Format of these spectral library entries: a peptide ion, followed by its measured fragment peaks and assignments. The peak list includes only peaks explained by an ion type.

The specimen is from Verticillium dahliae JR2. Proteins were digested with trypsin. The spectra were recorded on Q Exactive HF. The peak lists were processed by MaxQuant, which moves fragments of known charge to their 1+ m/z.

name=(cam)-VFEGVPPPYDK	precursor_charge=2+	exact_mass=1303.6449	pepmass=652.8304
│ peak_mz │ rel. int. │ ion │
│ 102.055 │ 14 │ imm. E │
│ 120.081 │ 135 │ imm. F │
│ 129.102 │ 870 │ a1 │
│ 130.086 │ 22 │ y1-NH3 │
│ 136.076 │ 50 │ imm. Y │
│ 147.112 │ 43 │ y1 │
│ 159.076 │ 16 │ internal-EG-CO │
│ 169.133 │ 48 │ internal-VP-CO │
│ 187.072 │ 65 │ internal-EG │
│ 195.113 │ 21 │ internal-PP │
│ 197.128 │ 67 │ internal-VP │
│ 244.129 │ 52 │ y2-H2O │
│ 245.111 │ 158 │ y2-NH3 │
│ 249.123 │ 12 │ internal-FE-CO │
│ 262.140 │ 44 │ y2 │
│ 276.171 │ 608 │ a2 │
│ 277.117 │ 37 │ internal-FE │
│ 304.165 │ 239 │ b2 │
│ 334.139 │ 55 │ internal-FEG │
│ 405.213 │ 38 │ a3 │
│ 433.207 │ 123 │ b3 │
│ 455.225 │ 17 │ internal-PPPY │
│ 473.202 │ 17 │ internal-PPYD │
│ 490.230 │ 156 │ b4 │
│ 522.256 │ 122 │ y4 │
│ 570.259 │ 106 │ internal-PPPYD │
│ 601.290 │ 16 │ y5-H2O │
│ 619.307 │ 274 │ y5 │
│ 698.344 │ 56 │ y6-H2O │
│ 716.362 │ 999 │ y6 │
│ 815.429 │ 14 │ y7 │
│ 872.456 │ 17 │ y8 │
│ 1001.491 │ 63 │ y9 │
│ 1148.556 │ 22 │ y10 │
Certainty: 90%

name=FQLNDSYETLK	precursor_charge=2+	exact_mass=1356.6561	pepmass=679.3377
│ peak_mz │ rel. int. │ ion │
│ 101.071 │ 35 │ imm. Q │
│ 102.055 │ 24 │ imm. E │
│ 120.081 │ 999 │ imm. F │
│ 129.102 │ 93 │ y1-H2O │
│ 130.087 │ 45 │ y1-NH3 │
│ 136.076 │ 84 │ imm. Y │
│ 147.113 │ 123 │ y1 │
│ 197.128 │ 43 │ internal-TL-H2O │
│ 200.139 │ 19 │ internal-LN-CO │
│ 214.155 │ 30 │ internal-QL-CO │
│ 215.138 │ 23 │ internal-TL │
│ 228.135 │ 26 │ internal-LN │
│ 230.077 │ 21 │ internal-ND │
│ 242.149 │ 13 │ internal-QL │
│ 242.187 │ 11 │ y2-H2O │
│ 248.139 │ 32 │ a2 │
│ 259.108 │ 182 │ b2-NH3 │
│ 260.196 │ 45 │ y2 │
│ 276.134 │ 528 │ b2 │
│ 361.244 │ 104 │ y3 │
│ 389.219 │ 12 │ b3 │
│ 472.279 │ 19 │ y4-H2O │
│ 490.289 │ 57 │ y4 │
│ 653.356 │ 57 │ y5 │
│ 740.383 │ 113 │ y6 │
│ 855.407 │ 69 │ y7 │
│ 952.432 │ 34 │ y8-NH3 │
│ 969.452 │ 230 │ y8 │
│ 1064.533 │ 47 │ y9-H2O │
│ 1082.536 │ 429 │ y9 │
│ 1192.589 │ 65 │ y10-H2O │
│ 1193.572 │ 82 │ y10-NH3 │
Certainty: 99%